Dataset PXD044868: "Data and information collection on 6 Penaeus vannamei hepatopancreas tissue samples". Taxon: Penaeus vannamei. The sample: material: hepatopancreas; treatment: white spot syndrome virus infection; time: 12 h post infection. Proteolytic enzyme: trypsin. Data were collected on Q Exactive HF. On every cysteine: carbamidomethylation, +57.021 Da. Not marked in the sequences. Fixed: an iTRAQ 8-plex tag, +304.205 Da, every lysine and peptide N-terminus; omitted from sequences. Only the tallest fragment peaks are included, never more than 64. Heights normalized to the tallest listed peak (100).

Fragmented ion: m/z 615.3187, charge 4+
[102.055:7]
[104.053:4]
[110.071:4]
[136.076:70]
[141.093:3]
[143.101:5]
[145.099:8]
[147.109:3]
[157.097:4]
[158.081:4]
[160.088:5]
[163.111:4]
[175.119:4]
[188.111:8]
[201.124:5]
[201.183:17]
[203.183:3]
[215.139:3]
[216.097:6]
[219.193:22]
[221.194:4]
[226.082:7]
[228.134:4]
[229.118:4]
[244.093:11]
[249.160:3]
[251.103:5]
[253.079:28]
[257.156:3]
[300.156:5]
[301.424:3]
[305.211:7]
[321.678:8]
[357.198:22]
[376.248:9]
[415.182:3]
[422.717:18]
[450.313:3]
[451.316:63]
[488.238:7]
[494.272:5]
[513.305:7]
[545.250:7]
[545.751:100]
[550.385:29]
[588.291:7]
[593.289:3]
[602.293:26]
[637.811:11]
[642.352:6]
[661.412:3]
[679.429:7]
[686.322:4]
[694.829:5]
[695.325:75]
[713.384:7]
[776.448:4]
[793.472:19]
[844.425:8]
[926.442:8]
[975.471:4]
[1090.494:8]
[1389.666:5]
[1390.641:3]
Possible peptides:
1. AHEAMMDLADYINEVK [very high, 99%]
PTMs: only the fixed ones
Calculated mass: 2457.2493 Da
Precursor mass error: -1.5 ppm
Bonds covered: 14 of 15
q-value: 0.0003
From protein: Guanine nucleotide exchange factor VAV2 (C7M84_024699, A0A423U0B6)
Protein positions: 215-230
Taxon: Penaeus vannamei
Residues whose order the peaks leave open: Y11-I12
Ions assigned:
* 451.316 = y1
* 550.385 = y2
* 679.429 = y3
* 793.472 = y4
* 376.248 = b1
* 513.305 = b2
* 257.156 = b2 2+
* 642.352 = b3
* 321.678 = b3 2+
* 713.384 = b4
* 357.198 = b4 2+
* 844.425 = b5
* 422.717 = b5 2+
* 975.471 = b6
* 488.238 = b6 2+
* 1090.494 = b7
* 545.751 = b7 2+
* 602.293 = b8 2+
* 637.811 = b9 2+
* 695.325 = b10 2+
* 661.412 = y3-H2O
* 776.448 = y4-NH3
* 593.289 = b8-H2O 2+
* 686.322 = b10-H2O 2+
* 201.124 = internal-DL-CO
* 216.097 = internal-NE-CO
* 226.082 = internal-NE-H2O
* 228.134 = internal-IN
* 229.118 = internal-DL
* 244.093 = internal-NE
* 300.156 = internal-DLA
* 415.182 = internal-DLAD
* 102.055 = imm E
* 104.053 = imm M
* 110.071 = imm H
* 136.076 = imm Y
* 305.211 = cleaved tag